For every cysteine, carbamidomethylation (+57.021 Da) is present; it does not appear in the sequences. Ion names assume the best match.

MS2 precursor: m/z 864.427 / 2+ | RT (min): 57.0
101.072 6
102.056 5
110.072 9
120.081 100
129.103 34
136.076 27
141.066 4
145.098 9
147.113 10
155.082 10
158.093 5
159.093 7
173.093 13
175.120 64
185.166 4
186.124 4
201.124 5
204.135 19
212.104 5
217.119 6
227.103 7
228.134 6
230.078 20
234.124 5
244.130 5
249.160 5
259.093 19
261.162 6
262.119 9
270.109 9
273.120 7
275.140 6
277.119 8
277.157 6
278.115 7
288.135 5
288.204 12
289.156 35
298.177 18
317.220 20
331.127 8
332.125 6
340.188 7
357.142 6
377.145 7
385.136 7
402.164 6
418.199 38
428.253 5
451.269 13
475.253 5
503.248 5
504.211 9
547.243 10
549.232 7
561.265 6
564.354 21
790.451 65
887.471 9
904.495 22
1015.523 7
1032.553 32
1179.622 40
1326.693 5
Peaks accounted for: y1 +R = 175.12 | y2 +I = 288.20 | y3 +Y = 451.27 | y4 +L = 564.35 | y6 +PE = 790.45 | y7 +N = 904.50 | y8 +Q = 1032.55 | y9 +F = 1179.62 | y10 +F = 1326.69 | b2 +AT = 173.09 | b4 +DN = 402.16 | b5 +F = 549.23 | y1-NH3 = 158.09 | y7-NH3 = 887.47 | y8-NH3 = 1015.52 | b2-H2O = 155.08 | b3-H2O = 270.11 | b4-NH3 = 385.14 | a2 = 145.10 | NP internal = 212.10 | PE internal = 227.10 | DN internal = 230.08 | NF-CO internal = 234.12 | LY-CO internal = 249.16 | NF internal = 262.12 | LY internal = 277.16 | TDN internal = 331.13 | PEL internal = 340.19 | DNF internal = 377.15 | imm Q = 101.07 | imm E = 102.06 | imm F = 120.08 | imm Y = 136.08
Likeliest peptide: ATDNFFQNPELYIR - firm
Elemental formula: C79H114N20O24
Calculated monoisotopic mass: 1726.8315 Da
Share of listed intensity explained: 63%
Backbone bonds with an ion: 10 of 13
Protein match: DCN1-like protein 1 (DCUN1D1, Q96GG9)
Organism: Homo sapiens
Neutral mass: 1726.839 Da
Order not shown by the fragments: A1-T2, D3-N4, P9-E10

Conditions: Organism of origin: Homo sapiens. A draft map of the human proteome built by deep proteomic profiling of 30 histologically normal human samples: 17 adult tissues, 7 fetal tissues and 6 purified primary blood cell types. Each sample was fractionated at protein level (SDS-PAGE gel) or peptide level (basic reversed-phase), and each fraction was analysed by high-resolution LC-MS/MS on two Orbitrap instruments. The sample: clinical group: histologically normal; time: adult; material: B cells; extract: basic reversed-phase peptide fractionation; method: basic reversed-phase fractionation, LTQ Orbitrap Velos; fraction: 21. Method used for fragmentation: HCD.